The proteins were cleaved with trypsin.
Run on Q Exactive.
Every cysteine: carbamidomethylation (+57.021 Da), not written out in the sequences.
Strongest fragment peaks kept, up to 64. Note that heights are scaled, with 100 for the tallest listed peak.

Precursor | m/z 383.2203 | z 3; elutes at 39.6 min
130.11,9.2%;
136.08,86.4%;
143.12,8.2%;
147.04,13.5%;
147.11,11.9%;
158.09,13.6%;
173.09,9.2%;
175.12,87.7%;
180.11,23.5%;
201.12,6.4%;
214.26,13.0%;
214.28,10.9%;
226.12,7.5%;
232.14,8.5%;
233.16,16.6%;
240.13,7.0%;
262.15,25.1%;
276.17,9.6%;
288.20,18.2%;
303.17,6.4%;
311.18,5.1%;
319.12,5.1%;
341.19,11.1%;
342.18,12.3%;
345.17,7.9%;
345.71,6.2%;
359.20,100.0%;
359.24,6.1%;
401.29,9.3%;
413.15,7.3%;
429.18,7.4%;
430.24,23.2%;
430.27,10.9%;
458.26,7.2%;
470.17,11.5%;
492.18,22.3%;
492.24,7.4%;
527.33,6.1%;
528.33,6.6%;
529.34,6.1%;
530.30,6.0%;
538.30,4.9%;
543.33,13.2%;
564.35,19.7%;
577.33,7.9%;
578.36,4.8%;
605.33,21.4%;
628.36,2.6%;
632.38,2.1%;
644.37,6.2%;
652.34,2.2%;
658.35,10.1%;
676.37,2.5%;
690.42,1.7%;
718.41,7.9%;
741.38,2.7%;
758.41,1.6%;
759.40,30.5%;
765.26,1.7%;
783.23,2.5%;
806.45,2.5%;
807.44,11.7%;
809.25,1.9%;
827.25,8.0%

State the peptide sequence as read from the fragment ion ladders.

Neutral precursor mass: 1146.639 Da, from m/z 383.2203 at charge 3+.

Stepping through the y ions from the C-terminus, beginning from water plus a proton (19.018):
y1 175.12: +156.10 = R
y2 262.15: +87.03 = S
y3 359.20: +97.05 = P
y4 430.24: +71.04 = A
y5 543.33: +113.09 = L/I
y6 658.35: +115.02 = D
y7 759.40: +101.05 = T
Last y ion to MH+: 388.25 = an unresolved gap

From the N-terminus, the b series, with one proton (1.007) as its origin:
b? 605.33: +604.32 = an unresolved gap
b? 718.41: +113.08 = L/I

Partial sequence: (388.25 Da)TDLAPSR. L = Leu or Ile.

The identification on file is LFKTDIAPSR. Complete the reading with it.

388.25 Da is LFK, whose residues add up to 388.247.
Calculated mass 1146.640 Da; observed 1146.639 Da.

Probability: 0.99
Peak identities: 158.09 y1-NH3 | 175.12 y1 | 180.11 y3^2 | 233.16 a2 | 262.15 y2 | 276.17 internal FK | 303.17 b5^2 | 341.19 y3-H2O | 342.18 y3-NH3 | 345.17 internal KTD | 359.20 y3 | 430.24 y4 | 458.26 internal KTDI | 492.24 internal FKTD | 543.33 y5 | 577.33 a5 | 605.33 b5 | 658.35 y6 | 690.42 a6 | 718.41 b6 | 741.38 y7-H2O | 759.40 y7